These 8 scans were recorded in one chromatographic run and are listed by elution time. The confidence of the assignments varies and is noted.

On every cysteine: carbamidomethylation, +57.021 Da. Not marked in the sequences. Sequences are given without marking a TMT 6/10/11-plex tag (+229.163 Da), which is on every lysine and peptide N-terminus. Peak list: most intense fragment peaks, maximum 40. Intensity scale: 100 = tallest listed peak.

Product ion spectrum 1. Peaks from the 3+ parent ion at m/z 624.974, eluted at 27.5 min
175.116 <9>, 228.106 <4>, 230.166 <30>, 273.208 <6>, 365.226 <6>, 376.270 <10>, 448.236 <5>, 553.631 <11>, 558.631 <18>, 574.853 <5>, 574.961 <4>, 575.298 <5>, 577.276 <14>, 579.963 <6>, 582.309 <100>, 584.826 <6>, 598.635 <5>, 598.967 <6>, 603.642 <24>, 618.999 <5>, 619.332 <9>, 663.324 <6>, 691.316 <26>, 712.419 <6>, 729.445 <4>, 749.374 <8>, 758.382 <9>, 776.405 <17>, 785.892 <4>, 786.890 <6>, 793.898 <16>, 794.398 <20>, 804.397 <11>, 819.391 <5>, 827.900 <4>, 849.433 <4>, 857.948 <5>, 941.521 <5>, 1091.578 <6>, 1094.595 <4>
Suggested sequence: SMENIM[Oxidation]EM[Oxidation]NKR
Certainty: probable
Runners-up: -
Fragment ions:
175.116 <9> y1, 228.106 <4> ?, 230.166 <30> tag ion, 273.208 <6> ?, 365.226 <6> ?, 376.270 <10> ?, 448.236 <5> b2, 553.631 <11> ?, 558.631 <18> ?, 574.853 <5> ?, 574.961 <4> ?, 575.298 <5> ?, 577.276 <14> b3, 579.963 <6> ?, 582.309 <100> ?, 584.826 <6> ?, 598.635 <5> ?, 598.967 <6> ?, 603.642 <24> parent-CH4SO³⁺, 618.999 <5> ?, 619.332 <9> ?, 663.324 <6> a4, 691.316 <26> b4, 712.419 <6> ?, 729.445 <4> y4-CH4SO, 749.374 <8> ?, 758.382 <9> ?, 776.405 <17> a5, 785.892 <4> ?, 786.890 <6> ?, 793.898 <16> ?, 794.398 <20> ?, 804.397 <11> b5, 819.391 <5> ?, 827.900 <4> ?, 849.433 <4> ?, 857.948 <5> ?, 941.521 <5> ?, 1091.578 <6> ?, 1094.595 <4> ?

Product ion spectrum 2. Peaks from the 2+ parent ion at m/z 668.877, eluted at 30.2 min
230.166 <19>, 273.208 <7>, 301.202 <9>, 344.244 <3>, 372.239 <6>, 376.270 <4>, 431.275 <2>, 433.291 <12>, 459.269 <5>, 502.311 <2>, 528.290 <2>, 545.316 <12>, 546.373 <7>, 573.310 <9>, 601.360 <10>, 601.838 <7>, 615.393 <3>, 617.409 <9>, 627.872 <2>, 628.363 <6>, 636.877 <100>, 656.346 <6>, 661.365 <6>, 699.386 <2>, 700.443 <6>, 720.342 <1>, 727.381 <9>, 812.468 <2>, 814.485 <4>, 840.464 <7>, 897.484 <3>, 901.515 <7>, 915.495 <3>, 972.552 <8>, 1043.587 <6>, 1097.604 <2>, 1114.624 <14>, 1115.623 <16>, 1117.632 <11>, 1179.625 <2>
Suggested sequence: AASNM[Oxidation]ALGK
Certainty: confident
Runners-up: -
Fragment ions:
230.166 <19> tag ion, 273.208 <7> a1, 301.202 <9> b1, 344.244 <3> a2, 372.239 <6> b2, 376.270 <4> y1, 431.275 <2> a3, 433.291 <12> y2, 459.269 <5> b3, 502.311 <2> ?, 528.290 <2> ?, 545.316 <12> a4, 546.373 <7> y3, 573.310 <9> b4, 601.360 <10> ?, 601.838 <7> ?, 615.393 <3> ?, 617.409 <9> y4, 627.872 <2> ?, 628.363 <6> ?, 636.877 <100> parent-CH4SO²⁺, 656.346 <6> b5-CH4SO, 661.365 <6> ?, 699.386 <2> ?, 700.443 <6> y5-CH4SO, 720.342 <1> b5, 727.381 <9> b6-CH4SO, 812.468 <2> ?, 814.485 <4> y6-CH4SO, 840.464 <7> b7-CH4SO, 897.484 <3> b8-CH4SO, 901.515 <7> y7-CH4SO, 915.495 <3> ?, 972.552 <8> y8-CH4SO, 1043.587 <6> ?, 1097.604 <2> ?, 1114.624 <14> ?, 1115.623 <16> ?, 1117.632 <11> ?, 1179.625 <2> ?

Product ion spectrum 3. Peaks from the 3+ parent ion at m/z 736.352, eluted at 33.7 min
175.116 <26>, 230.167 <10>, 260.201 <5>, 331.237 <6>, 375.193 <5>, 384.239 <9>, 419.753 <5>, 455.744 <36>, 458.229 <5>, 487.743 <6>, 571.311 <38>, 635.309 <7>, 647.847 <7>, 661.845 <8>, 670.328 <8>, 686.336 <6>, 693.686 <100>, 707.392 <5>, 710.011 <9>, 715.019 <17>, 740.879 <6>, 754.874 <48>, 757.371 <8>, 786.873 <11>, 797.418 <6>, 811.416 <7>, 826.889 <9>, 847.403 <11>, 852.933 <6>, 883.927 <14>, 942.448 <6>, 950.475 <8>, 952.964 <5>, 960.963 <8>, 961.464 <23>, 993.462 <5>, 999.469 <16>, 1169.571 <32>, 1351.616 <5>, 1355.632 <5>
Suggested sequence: M[Oxidation]APSRADGLGGQADLM[Oxidation]AER
Certainty: possible
Runners-up: -
Fragment ions:
175.116 <26> y1, 230.167 <10> tag ion, 260.201 <5> ?, 331.237 <6> ?, 375.193 <5> y3, 384.239 <9> b2-CH4SO, 419.753 <5> ?, 455.744 <36> ?, 458.229 <5> y4-CH4SO, 487.743 <6> b7²⁺, 571.311 <38> y5-CH4SO, 635.309 <7> y5, 647.847 <7> ?, 661.845 <8> ?, 670.328 <8> ?, 686.336 <6> y6-CH4SO, 693.686 <100> ?, 707.392 <5> ?, 710.011 <9> ?, 715.019 <17> parent-CH4SO³⁺, 740.879 <6> ?, 754.874 <48> ?, 757.371 <8> y7-CH4SO, 786.873 <11> b14²⁺, 797.418 <6> ?, 811.416 <7> ?, 826.889 <9> ?, 847.403 <11> ?, 852.933 <6> ?, 883.927 <14> ?, 942.448 <6> y9-CH4SO, 950.475 <8> ?, 952.964 <5> ?, 960.963 <8> ?, 961.464 <23> ?, 993.462 <5> ?, 999.469 <16> y10-CH4SO, 1169.571 <32> y12-CH4SO, 1351.616 <5> ?, 1355.632 <5> y14-CH4SO

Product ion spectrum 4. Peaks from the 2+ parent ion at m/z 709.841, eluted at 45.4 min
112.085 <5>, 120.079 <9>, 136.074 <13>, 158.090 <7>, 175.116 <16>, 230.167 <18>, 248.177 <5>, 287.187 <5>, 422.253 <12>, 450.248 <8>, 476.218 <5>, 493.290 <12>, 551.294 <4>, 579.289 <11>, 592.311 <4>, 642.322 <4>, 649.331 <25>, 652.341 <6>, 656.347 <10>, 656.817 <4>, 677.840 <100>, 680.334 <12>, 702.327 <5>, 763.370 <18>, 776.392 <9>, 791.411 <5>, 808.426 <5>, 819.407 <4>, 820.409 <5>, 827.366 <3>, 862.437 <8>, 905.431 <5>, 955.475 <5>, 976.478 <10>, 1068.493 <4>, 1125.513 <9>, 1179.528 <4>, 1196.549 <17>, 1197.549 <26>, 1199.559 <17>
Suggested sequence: GYETM[Oxidation]VNFGR
Certainty: confident
Runners-up: -
Fragment ions:
112.085 <5> R-NH3 immonium, 120.079 <9> F immonium, 136.074 <13> Y immonium, 158.090 <7> y1-NH3, 175.116 <16> y1, 230.167 <18> tag ion, 248.177 <5> ?, 287.187 <5> b1, 422.253 <12> a2, 450.248 <8> b2, 476.218 <5> y4-NH3, 493.290 <12> ?, 551.294 <4> a3, 579.289 <11> b3, 592.311 <4> y5, 642.322 <4> ?, 649.331 <25> ?, 652.341 <6> a4, 656.347 <10> ?, 656.817 <4> ?, 677.840 <100> parent-CH4SO²⁺, 680.334 <12> b4, 702.327 <5> ?, 763.370 <18> b5-CH4SO, 776.392 <9> y7-CH4SO, 791.411 <5> ?, 808.426 <5> ?, 819.407 <4> ?, 820.409 <5> ?, 827.366 <3> b5, 862.437 <8> b6-CH4SO, 905.431 <5> y8-CH4SO, 955.475 <5> ?, 976.478 <10> b7-CH4SO, 1068.493 <4> y9-CH4SO, 1125.513 <9> ?, 1179.528 <4> ?, 1196.549 <17> ?, 1197.549 <26> ?, 1199.559 <17> ?

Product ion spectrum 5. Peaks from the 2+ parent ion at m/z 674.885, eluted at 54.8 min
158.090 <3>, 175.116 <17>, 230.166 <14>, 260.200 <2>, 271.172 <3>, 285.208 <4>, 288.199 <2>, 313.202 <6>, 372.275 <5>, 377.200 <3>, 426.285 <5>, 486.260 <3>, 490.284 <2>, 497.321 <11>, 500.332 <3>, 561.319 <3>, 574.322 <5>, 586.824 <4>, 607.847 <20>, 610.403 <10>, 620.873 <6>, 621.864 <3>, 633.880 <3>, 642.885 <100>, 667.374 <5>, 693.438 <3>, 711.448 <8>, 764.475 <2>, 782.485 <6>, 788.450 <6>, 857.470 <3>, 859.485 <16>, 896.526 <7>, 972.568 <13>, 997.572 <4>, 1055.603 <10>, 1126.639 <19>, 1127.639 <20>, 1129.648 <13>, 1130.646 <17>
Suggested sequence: M[Oxidation]LAITANTLR
Certainty: confident
Runners-up: -
Fragment ions:
158.090 <3> y1-NH3, 175.116 <17> y1, 230.166 <14> tag ion, 260.200 <2> ?, 271.172 <3> y2-NH3, 285.208 <4> ?, 288.199 <2> y2, 313.202 <6> ?, 372.275 <5> ?, 377.200 <3> b1, 426.285 <5> b2-CH4SO, 486.260 <3> y4-NH3, 490.284 <2> b2, 497.321 <11> b3-CH4SO, 500.332 <3> ?, 561.319 <3> b3, 574.322 <5> y5, 586.824 <4> ?, 607.847 <20> ?, 610.403 <10> b4-CH4SO, 620.873 <6> ?, 621.864 <3> ?, 633.880 <3> ?, 642.885 <100> parent-CH4SO²⁺, 667.374 <5> ?, 693.438 <3> ?, 711.448 <8> b5-CH4SO, 764.475 <2> ?, 782.485 <6> b6-CH4SO, 788.450 <6> y7, 857.470 <3> ?, 859.485 <16> y8, 896.526 <7> b7-CH4SO, 972.568 <13> y9, 997.572 <4> b8-CH4SO, 1055.603 <10> ?, 1126.639 <19> ?, 1127.639 <20> ?, 1129.648 <13> ?, 1130.646 <17> ?

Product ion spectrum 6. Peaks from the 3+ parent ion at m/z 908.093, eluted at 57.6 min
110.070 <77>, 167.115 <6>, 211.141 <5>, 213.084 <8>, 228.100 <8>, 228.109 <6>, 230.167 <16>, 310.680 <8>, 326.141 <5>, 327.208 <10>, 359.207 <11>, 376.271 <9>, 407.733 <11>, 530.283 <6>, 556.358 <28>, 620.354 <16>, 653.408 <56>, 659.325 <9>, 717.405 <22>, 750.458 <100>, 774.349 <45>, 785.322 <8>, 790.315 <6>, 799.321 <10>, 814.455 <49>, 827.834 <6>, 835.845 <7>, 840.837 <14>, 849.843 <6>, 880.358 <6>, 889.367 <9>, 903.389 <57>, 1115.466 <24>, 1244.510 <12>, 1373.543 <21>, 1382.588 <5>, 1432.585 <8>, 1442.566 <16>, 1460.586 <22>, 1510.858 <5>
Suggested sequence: GWGEDEPDEESHTPLPPPM[Oxidation]K
Certainty: confident
Runners-up: -
Fragment ions:
110.070 <77> H immonium, 167.115 <6> ?, 211.141 <5> int(PL), 213.084 <8> int(PD), 228.100 <8> ?, 228.109 <6> ?, 230.167 <16> tag ion, 310.680 <8> y3²⁺, 326.141 <5> int(SHT), 327.208 <10> y4-CH4SO²⁺, 359.207 <11> y4²⁺, 376.271 <9> y1, 407.733 <11> y5²⁺, 530.283 <6> b3, 556.358 <28> y3-CH4SO, 620.354 <16> y3, 653.408 <56> y4-CH4SO, 659.325 <9> b4, 717.405 <22> y4, 750.458 <100> y5-CH4SO, 774.349 <45> b5, 785.322 <8> ?, 790.315 <6> b12-H2O²⁺, 799.321 <10> b12²⁺, 814.455 <49> y5, 827.834 <6> ?, 835.845 <7> ?, 840.837 <14> b13-H2O²⁺, 849.843 <6> b13²⁺, 880.358 <6> ?, 889.367 <9> b14-H2O²⁺, 903.389 <57> b6, 1115.466 <24> b8, 1244.510 <12> b9, 1373.543 <21> b10, 1382.588 <5> ?, 1432.585 <8> a11, 1442.566 <16> b11-H2O, 1460.586 <22> b11, 1510.858 <5> ?

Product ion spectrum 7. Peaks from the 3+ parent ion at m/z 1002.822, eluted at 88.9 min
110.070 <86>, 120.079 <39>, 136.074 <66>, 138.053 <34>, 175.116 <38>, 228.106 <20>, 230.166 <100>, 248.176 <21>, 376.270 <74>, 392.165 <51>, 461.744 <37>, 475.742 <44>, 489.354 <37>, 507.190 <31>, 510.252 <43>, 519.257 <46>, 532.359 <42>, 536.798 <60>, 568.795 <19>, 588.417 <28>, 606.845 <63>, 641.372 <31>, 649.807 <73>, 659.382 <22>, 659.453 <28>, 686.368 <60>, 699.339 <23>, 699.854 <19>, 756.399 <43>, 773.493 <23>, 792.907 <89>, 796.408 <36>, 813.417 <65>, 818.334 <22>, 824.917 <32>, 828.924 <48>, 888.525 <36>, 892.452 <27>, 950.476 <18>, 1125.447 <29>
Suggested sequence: FYSKLDQEDALLGSYPVDDGCR
Certainty: probable
Runners-up: -
Fragment ions:
110.070 <86> ?, 120.079 <39> F immonium, 136.074 <66> Y immonium, 138.053 <34> ?, 175.116 <38> y1, 228.106 <20> ?, 230.166 <100> tag ion, 248.176 <21> ?, 376.270 <74> ?, 392.165 <51> y3, 461.744 <37> ?, 475.742 <44> ?, 489.354 <37> ?, 507.190 <31> y4, 510.252 <43> ?, 519.257 <46> ?, 532.359 <42> ?, 536.798 <60> ?, 568.795 <19> ?, 588.417 <28> ?, 606.845 <63> b6²⁺, 641.372 <31> ?, 649.807 <73> ?, 659.382 <22> ?, 659.453 <28> ?, 686.368 <60> ?, 699.339 <23> ?, 699.854 <19> ?, 756.399 <43> ?, 773.493 <23> ?, 792.907 <89> b9²⁺, 796.408 <36> ?, 813.417 <65> ?, 818.334 <22> y7, 824.917 <32> ?, 828.924 <48> ?, 888.525 <36> ?, 892.452 <27> ?, 950.476 <18> ?, 1125.447 <29> y10

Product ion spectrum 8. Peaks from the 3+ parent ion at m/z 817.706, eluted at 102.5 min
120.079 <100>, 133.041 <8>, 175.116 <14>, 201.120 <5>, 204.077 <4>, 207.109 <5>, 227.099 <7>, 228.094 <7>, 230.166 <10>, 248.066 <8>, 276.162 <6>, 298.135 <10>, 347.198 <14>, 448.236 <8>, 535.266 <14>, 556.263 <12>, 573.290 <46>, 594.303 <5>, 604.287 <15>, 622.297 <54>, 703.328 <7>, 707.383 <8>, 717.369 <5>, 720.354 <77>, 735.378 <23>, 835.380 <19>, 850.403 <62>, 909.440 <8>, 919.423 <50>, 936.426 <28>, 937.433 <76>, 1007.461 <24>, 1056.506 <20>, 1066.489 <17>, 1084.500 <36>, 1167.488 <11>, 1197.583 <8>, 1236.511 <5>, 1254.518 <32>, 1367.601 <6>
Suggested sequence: SMSSIDSFISCATDFPEATR
Certainty: confident
Runners-up: -
Fragment ions:
120.079 <100> F immonium, 133.041 <8> C(cam) immonium, 175.116 <14> y1, 201.120 <5> int(SI), 204.077 <4> ?, 207.109 <5> ?, 227.099 <7> int(PE), 228.094 <7> ?, 230.166 <10> tag ion, 248.066 <8> int(SC), 276.162 <6> y2, 298.135 <10> int(PEA), 347.198 <14> y3, 448.236 <8> b2, 535.266 <14> b3, 556.263 <12> y5-NH3, 573.290 <46> y5, 594.303 <5> a4, 604.287 <15> b4-H2O, 622.297 <54> b4, 703.328 <7> y6-NH3, 707.383 <8> a5, 717.369 <5> b5-H2O, 720.354 <77> y6, 735.378 <23> b5, 835.380 <19> y7, 850.403 <62> b6, 909.440 <8> a7, 919.423 <50> b7-H2O, 936.426 <28> y8, 937.433 <76> b7, 1007.461 <24> y9, 1056.506 <20> a8, 1066.489 <17> b8-H2O, 1084.500 <36> b8, 1167.488 <11> y10, 1197.583 <8> b9, 1236.511 <5> y11-H2O, 1254.518 <32> y11, 1367.601 <6> y12

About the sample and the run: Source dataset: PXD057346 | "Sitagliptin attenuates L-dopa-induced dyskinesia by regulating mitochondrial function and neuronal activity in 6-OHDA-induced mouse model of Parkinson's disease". This one is from Mus musculus. The sample: run type: fraction series; material: striatum; mixed conditions: vehicle + L-dopa and sitagliptin + L-dopa; fraction: fraction 01. The proteins underwent trypsin digestion. MS2 spectra: HCD, acquired on Orbitrap Exploris 240.